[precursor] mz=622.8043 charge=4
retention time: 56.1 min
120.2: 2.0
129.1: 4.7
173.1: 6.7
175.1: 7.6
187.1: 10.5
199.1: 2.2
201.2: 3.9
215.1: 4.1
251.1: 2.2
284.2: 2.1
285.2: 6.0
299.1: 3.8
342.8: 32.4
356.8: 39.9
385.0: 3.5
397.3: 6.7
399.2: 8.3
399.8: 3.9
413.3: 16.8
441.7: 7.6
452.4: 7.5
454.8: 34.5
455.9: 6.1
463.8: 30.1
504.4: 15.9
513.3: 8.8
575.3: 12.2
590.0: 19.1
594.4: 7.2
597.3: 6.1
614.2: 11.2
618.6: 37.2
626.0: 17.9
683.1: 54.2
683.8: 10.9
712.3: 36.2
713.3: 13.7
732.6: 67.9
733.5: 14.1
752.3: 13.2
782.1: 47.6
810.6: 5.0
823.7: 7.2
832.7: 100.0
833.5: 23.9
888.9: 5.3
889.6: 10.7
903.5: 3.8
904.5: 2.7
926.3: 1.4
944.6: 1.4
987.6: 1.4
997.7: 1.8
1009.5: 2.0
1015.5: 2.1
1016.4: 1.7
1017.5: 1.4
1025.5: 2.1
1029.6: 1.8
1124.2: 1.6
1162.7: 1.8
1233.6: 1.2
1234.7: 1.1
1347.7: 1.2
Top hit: DTRSDHLTVVNAFEGWEEARR
Probability: 99%
Mods: none
Elemental formula: C106H162N34O36
Calculated monoisotopic mass: 2487.1891 Da
Matched intensity: 67%
Order taken from the database: D1-R3, S4-D5, A12-E14, G15-R20
Assignments: 120.2 -> imm(F) | 175.1 -> y1 | 187.1 -> b3++ | 199.1 -> b2-H2O | 356.8 -> b6++ | 413.3 -> b7++ | 452.4 -> y7++ | 463.8 -> b8++ | 504.4 -> b9-H2O++ | 513.3 -> b9++ or y4-H2O | 575.3 -> b5 | 618.6 -> prec-H2O++++ | 626.0 -> y10++ | 683.1 -> y11++ | 712.3 -> b6 | 713.3 -> b6 iso1 | 732.6 -> y12++ | 752.3 -> y19-H2O+++ | 782.1 -> y13++ | 832.7 -> y14++ | 888.9 -> y15++ | 903.5 -> y7 | 904.5 -> y7 iso1 | 1025.5 -> b9

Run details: The sample originates from Homo sapiens. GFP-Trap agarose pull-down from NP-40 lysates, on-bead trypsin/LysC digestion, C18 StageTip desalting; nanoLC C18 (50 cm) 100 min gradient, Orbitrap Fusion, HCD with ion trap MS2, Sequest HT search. Sample conditions: strain: HEK293T; material: cells; extract: GFP-Trap immunoprecipitate, on-bead tryptic digest. Digestion enzyme: trypsin. MS2 spectra: HCD, acquired on Orbitrap Fusion. Fragment masses are of low resolution, good to about 0.5 m/z.